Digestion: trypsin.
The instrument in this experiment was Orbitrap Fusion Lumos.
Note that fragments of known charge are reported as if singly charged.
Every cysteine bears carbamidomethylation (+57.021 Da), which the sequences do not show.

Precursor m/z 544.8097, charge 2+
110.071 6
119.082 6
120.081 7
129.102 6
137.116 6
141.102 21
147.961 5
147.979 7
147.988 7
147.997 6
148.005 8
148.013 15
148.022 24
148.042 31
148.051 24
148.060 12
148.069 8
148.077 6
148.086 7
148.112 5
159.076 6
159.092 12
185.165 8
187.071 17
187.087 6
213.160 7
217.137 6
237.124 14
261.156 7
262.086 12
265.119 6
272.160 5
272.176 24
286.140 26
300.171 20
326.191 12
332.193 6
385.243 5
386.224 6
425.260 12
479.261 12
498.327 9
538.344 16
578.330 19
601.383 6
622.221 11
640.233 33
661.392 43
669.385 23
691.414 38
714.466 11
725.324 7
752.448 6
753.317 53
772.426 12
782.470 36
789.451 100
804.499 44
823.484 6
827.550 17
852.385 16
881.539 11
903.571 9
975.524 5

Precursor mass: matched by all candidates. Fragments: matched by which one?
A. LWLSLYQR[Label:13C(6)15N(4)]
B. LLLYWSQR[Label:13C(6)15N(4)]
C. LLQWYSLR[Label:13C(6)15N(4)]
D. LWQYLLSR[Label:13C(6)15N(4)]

Chosen: D (LWQYLLSR[Label:13C(6)15N(4)]). Matches among the b and y ions: 3 for A, 1 for B, 2 for C and 7 for D.

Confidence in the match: 0.99
Fragment matches:
imm W 159.092
y2 272.160
a2 272.176
b2 300.171
y3 385.243
y6-H2O(2+) 386.224
y7-H2O(2+) 479.261
y4 498.327
y5 661.392
y6-NH3 772.426
y6 789.451
y7 975.524